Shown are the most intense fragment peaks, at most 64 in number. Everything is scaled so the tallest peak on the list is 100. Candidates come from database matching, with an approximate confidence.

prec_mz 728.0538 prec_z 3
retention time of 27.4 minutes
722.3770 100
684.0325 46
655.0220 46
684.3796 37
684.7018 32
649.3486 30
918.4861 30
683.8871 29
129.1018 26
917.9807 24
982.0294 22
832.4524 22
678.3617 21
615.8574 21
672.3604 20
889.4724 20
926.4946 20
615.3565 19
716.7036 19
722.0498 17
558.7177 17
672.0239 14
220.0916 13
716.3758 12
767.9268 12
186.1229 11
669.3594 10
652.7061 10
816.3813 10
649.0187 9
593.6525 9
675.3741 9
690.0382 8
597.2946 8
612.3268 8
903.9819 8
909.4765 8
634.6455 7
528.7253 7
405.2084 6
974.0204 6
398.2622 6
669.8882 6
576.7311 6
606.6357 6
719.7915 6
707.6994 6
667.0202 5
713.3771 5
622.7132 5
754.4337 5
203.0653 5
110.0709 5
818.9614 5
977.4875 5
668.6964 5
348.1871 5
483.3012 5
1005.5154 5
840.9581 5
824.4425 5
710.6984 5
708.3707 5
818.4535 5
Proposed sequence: RTPKIQVYSRHPAENGKSN (90%)
Theoretical neutral mass: 2181.1403 Da
Explained intensity: 42%
Protein: Beta-2-microglobulin (B2M, P61769)
Protein positions: 23-41
Taxon: Homo sapiens
Interpreted peaks:
110.0709: imm. H
203.0653: y2-NH3
220.0916: y2
348.1871: y3
405.2084: y4
483.3012: b4
597.2946: int PAENGK
615.3565: b10++
615.8574: b10++ M+1
675.3741: b11-NH3++
683.8871: b11++
722.0498: parent-H2O+++
722.3770: parent-NH3+++
767.9268: b13++
816.3813: y8
832.4524: b14++
889.4724: b15++
909.4765: b16-NH3++
917.9807: b16++
918.4861: b16++ M+1
982.0294: b17++

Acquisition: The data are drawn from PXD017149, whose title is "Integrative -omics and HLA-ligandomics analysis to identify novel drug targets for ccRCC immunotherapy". Species sampled: Homo sapiens. Recorded for this sample: material: tumor tissue; clinical group: clear cell renal cell carcinoma; extract: HLA class II peptides (Tü39 and L243 immunoprecipitation). The spectra come from peptides that were not subjected to protease digestion. MS instrument: LTQ Orbitrap | fragmentation: HCD.